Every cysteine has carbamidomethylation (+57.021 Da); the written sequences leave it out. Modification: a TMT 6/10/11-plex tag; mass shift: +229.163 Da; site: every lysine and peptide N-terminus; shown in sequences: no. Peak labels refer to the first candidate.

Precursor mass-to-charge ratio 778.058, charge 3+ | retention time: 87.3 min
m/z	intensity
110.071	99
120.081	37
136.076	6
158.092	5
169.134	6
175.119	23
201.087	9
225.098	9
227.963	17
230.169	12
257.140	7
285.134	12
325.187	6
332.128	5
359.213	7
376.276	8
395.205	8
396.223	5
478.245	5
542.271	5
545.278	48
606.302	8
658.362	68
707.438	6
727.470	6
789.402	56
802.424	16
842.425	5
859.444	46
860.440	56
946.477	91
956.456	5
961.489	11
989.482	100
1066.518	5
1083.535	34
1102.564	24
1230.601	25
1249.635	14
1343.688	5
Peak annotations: 175.119 y1 +R, 478.245 y4 +ATM, 606.302 y5 +Q, 802.424 y7 +PV, 859.444 y8 +G, 946.477 y9 +S, 1083.535 y10 +H, 542.271 y10++, 1230.601 y11 +F, 1343.688 y12 +I, 359.213 b1 +E, 545.278 b3 +AD, 658.362 b4 +I, 789.402 b5 +M, 860.440 b6 +A, 989.482 b7 +E, 1102.564 b8 +I, 1249.635 b9 +F, 158.092 y1-NH3, 1066.518 y10-NH3, 842.425 b6-H2O, 961.489 a7, 201.087 int AE, 225.098 int HS, 257.140 int FH-CO, 285.134 int FH, 325.187 int PVQ, 332.128 int MAE, 396.223 int PVQA, 110.071 H immonium, 120.081 F immonium, 230.169 whole tag
Peptide matches:
1. EADIMAEIFHSGPVQATMR 0.99
Chemical formula: C98[13C]4H163N26[15N]O31S2 | Calculated monoisotopic mass: 2331.1554 Da | Protein's organism: Drosophila melanogaster | Observed mass: 2331.152 Da

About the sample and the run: Sample organism: Drosophila melanogaster. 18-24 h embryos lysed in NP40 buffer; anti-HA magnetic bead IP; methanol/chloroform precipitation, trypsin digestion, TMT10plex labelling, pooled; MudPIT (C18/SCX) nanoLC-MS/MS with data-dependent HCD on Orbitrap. The sample: material: embryos; time: 18-24 h after egg laying; extract: anti-HA immunoprecipitation; mixed conditions: BRWD3-HA IP and Oregon-R control IP, 3 replicates each. Proteins were subjected to digestion with trypsin. Acquisition details: instrument Orbitrap Fusion, fragmentation HCD.